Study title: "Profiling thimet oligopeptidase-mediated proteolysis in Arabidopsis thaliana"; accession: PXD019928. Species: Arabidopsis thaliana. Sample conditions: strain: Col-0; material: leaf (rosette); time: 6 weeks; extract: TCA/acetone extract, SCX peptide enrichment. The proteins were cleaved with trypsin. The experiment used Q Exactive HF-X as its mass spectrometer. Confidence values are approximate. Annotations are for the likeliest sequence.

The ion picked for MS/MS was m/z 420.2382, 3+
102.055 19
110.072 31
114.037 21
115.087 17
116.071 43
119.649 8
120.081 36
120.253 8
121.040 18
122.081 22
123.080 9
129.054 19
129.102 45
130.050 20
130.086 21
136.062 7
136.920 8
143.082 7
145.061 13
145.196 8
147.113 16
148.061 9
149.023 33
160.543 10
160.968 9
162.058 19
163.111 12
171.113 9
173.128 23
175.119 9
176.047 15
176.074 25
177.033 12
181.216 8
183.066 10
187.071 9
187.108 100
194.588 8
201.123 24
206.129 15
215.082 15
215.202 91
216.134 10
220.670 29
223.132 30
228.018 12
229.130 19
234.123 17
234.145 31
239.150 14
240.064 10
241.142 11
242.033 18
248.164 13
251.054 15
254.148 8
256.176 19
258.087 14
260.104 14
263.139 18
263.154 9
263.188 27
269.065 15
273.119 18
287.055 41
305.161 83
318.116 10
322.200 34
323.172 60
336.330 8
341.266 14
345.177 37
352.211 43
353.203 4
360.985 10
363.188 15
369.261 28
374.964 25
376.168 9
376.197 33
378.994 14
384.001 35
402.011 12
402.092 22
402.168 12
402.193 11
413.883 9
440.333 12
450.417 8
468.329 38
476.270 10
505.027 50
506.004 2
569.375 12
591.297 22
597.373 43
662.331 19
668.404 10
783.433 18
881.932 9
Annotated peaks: imm(E) 102.055, b2-NH3 2+ 120.081, y1-H2O 129.102, y1-NH3 130.086, y1 147.113, y2-H2O 216.134, y2 234.145, b2-NH3 239.150, b2 256.176, a3 341.266, y3-H2O 345.177, y3 363.188, b3 369.261, a4 440.333, b4 468.329, y4 476.270, a5 569.375, y5 591.297, b5 597.373, y6 662.331, b6 668.404, b7 783.433
Rank 1: VRLVEADIESK - almost certain
Mods: none; Elemental formula: C54H95N15O19; Share of listed intensity explained: 24%; Bonds covered: 9 of 10; Order not fixed by the main ion series: V1-R2